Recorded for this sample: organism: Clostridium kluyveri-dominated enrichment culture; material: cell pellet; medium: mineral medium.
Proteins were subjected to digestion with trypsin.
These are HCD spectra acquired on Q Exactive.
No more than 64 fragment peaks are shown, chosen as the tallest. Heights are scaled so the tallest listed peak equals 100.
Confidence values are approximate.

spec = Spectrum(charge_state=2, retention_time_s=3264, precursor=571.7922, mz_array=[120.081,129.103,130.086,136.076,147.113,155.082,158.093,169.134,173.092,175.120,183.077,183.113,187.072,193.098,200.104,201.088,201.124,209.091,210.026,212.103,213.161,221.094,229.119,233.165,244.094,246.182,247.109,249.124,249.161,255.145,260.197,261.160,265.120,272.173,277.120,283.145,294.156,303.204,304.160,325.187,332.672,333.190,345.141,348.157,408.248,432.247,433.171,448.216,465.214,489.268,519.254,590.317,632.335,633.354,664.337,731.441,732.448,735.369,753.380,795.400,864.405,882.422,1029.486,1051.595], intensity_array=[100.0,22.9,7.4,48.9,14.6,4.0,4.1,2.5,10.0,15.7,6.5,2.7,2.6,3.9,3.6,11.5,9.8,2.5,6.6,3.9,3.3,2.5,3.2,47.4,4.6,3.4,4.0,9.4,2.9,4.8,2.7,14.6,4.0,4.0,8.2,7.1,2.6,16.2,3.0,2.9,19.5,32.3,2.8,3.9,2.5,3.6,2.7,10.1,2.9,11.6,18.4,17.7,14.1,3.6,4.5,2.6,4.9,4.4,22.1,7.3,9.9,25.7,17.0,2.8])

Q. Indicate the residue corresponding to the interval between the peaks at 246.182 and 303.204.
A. The spacing of 57.022 matches glycine (G), whose residue mass is 57.021.

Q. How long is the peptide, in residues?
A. Length: 10 residues.

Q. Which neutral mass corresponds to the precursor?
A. The calculation (m/z − 1.00728) × 2 returns 1141.570 Da.

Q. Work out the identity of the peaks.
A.
147.113: y1 +K
246.182: y2 +V
303.204: y3 +G
432.247: y4 +E
489.268: y5 +G
590.317: y6 +T
753.380: y7 +Y
882.422: y8 +E
1029.486: y9 +F
261.160: b2 +IF
129.103: y1-H2O
130.086: y1-NH3
735.369: y7-H2O
864.405: y8-H2O
233.165: a2
187.072: internal-GE
244.094: internal-GEG
247.109: internal-YT-H2O
249.124: internal-FE-CO
265.120: internal-YT
277.120: internal-FE
345.141: internal-TGEG
120.081: imm. F
136.076: imm. Y

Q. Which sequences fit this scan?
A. IFEYTGEGVK
Est. probability: 99%